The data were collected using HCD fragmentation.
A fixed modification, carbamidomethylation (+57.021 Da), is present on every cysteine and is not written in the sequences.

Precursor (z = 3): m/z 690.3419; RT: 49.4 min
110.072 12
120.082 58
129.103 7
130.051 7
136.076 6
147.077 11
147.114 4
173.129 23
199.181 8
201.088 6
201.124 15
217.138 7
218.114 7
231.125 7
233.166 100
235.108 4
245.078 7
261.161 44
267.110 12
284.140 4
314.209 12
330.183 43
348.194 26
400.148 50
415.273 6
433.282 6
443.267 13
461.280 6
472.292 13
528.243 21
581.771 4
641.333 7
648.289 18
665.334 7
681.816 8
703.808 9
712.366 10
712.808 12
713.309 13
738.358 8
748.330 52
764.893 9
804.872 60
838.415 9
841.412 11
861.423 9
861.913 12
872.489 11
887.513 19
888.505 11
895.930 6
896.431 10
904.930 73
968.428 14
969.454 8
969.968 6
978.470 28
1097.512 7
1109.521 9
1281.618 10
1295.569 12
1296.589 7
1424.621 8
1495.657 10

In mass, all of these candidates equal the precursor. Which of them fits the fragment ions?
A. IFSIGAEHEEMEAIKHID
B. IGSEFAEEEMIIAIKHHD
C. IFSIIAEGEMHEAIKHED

C.

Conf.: high, 99%
Matched peaks: H immonium (110.072) | F immonium (120.082) | int. SI-CO (173.129) | int. AE (201.088) | int. SI (201.124) | a2 (233.166) | int. FS (235.108) | y2-H2O (245.078) | b2 (261.161) | int. HE (267.110) | int. SII (314.209) | b3-H2O (330.183) | b3 (348.194) | y3 (400.148) | a4 (433.282) | b4-H2O (443.267) | b4 (461.280) | y4 (528.243) | y5 (641.333) | y11++ (648.289) | y12-H2O++ (703.808) | y6 (712.366) | y12++ (712.808) | y12++ isotope (713.309) | y13++ (748.330) | y14++ (804.872) | y7 (841.412) | y15++ (861.423) | y16-H2O++ (895.930) | y16-NH3++ (896.431) | y16++ (904.930) | y17-H2O++ (969.454) | y17-NH3++ (969.968) | y8 (978.470) | y9 (1109.521) | y11 (1295.569) | y12 (1424.621) | y13 (1495.657)